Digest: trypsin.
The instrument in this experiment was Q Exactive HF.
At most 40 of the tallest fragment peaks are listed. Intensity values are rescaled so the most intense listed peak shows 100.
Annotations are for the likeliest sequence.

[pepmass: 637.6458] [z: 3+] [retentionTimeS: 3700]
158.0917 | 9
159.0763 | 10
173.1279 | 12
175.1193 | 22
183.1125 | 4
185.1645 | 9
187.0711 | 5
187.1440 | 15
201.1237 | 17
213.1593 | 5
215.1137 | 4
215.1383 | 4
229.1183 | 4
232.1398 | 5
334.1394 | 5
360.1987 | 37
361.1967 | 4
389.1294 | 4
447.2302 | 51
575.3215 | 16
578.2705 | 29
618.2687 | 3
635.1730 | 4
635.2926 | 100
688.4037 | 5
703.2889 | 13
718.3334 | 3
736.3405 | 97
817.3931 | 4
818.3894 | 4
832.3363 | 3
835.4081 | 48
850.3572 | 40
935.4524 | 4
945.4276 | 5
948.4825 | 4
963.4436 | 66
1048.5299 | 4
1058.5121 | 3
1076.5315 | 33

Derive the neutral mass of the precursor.
Computed: 1909.916 Da. Method: (m/z − 1.00728) × 3.

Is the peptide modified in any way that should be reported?
No.

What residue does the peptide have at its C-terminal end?
Arginine, R.

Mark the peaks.
158.0917 y1-NH3; 159.0763 int(TG); 173.1279 int(VT-CO); 175.1193 y1; 183.1125 int(VT-H2O); 185.1645 int(IV-CO); 187.0711 int(GE); 201.1237 int(VT); 213.1593 int(IV); 215.1137 y2-NH3; 232.1398 y2; 334.1394 int(GEF); 360.1987 y4; 389.1294 b4; 447.2302 y5; 578.2705 y6; 618.2687 y7-NH3; 635.2926 y7; 703.2889 b7; 718.3334 y8-H2O; 736.3405 y8; 817.3931 y9-H2O; 818.3894 y9-NH3; 835.4081 y9; 850.3572 b8; 935.4524 a9; 945.4276 b9-H2O; 963.4436 b9; 1048.5299 a10; 1058.5121 b10-H2O; 1076.5315 b10

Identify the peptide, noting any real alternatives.
SDGEKGEFLIVTGMSGAGR
How sure: 99%
Other possibilities: none

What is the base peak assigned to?
Assignment for m/z 635.2926: y7, i.e. the last 7 residues (GMSGAGR), charge 1+.

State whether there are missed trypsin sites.
It contains 1, located after K5.